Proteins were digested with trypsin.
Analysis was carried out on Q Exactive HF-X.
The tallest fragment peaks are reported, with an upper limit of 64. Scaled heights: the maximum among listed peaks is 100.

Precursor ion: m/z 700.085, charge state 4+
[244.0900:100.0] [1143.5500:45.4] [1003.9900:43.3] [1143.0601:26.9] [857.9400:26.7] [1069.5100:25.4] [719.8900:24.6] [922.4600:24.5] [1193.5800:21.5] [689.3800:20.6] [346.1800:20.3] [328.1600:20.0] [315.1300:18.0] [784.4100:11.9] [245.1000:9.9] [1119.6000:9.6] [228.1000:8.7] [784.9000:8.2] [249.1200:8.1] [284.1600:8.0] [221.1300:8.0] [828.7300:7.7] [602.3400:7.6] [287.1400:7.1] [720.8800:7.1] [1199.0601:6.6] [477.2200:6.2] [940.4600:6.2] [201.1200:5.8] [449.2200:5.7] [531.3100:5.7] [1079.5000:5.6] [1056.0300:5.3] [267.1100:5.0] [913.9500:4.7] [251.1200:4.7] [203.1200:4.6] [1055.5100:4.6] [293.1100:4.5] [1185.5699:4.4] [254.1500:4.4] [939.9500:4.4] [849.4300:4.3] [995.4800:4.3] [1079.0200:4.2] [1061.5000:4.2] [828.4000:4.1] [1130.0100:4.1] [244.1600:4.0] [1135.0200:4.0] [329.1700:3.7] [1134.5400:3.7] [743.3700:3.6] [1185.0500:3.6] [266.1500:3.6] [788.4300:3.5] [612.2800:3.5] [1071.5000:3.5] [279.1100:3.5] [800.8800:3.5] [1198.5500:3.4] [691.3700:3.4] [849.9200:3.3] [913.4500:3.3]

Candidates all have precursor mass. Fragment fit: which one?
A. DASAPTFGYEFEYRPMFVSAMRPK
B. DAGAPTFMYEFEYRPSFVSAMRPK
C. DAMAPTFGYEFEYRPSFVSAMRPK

B fits best.

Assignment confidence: 0.99
Fragment assignments:
b3+: 244.0900
b4+: 315.1300
internal PTFM: 477.2200
y4+: 531.3100
y5+: 602.3400
y6+: 689.3800
y12++: 719.8900
y13++: 784.4100
y7+: 788.4300
y20+++: 828.4000
y20+++ iso1: 828.7300
y14-NH3++: 849.4300
y14++: 857.9400
y15-H2O++: 913.4500
y15-NH3++: 913.9500
y15++: 922.4600
y16-NH3++: 995.4800
y16++: 1003.9900
y17++: 1069.5100
y10+: 1119.6000
y18-NH3++: 1134.5400
y18++: 1143.0601
y19-NH3++: 1185.0500
y19++: 1193.5800